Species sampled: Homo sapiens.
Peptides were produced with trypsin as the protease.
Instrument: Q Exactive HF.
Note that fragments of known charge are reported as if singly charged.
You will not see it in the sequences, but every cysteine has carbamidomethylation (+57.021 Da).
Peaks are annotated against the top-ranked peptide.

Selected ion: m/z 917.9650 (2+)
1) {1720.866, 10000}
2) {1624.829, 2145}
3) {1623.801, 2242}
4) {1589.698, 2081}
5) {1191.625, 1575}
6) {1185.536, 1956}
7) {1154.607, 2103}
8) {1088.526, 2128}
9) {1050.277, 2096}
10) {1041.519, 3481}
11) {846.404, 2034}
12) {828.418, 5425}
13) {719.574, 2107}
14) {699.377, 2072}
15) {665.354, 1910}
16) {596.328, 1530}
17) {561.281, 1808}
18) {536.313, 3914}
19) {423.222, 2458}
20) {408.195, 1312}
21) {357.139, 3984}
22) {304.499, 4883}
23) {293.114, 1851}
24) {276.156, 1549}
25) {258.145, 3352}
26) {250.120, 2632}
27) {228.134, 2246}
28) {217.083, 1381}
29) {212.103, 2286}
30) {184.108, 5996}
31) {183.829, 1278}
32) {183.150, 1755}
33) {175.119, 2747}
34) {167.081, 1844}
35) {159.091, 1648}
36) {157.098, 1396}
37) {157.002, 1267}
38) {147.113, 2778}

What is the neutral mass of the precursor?
From (m/z − 1.00728) × 2 we get 1833.915 Da.

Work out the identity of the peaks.
147.113 → y1
184.108 → a2
212.103 → b2
228.134 → internal-LN
258.145 → y2-H2O
276.156 → y2
293.114 → internal-YE
357.139 → internal-PSGD
423.222 → y3
536.313 → y4
665.354 → y5
828.418 → y6
1041.519 → y8
1154.607 → y9
1623.801 → y14
1720.866 → y15

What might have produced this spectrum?
NPPSGDLLNVYELFEK
Confidence in the match: 99%
Lower-ranked matches: none

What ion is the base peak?
That peak, m/z 1720.866, is y15: the last 15 residues (PPSGDLLNVYELFEK), charge 1+.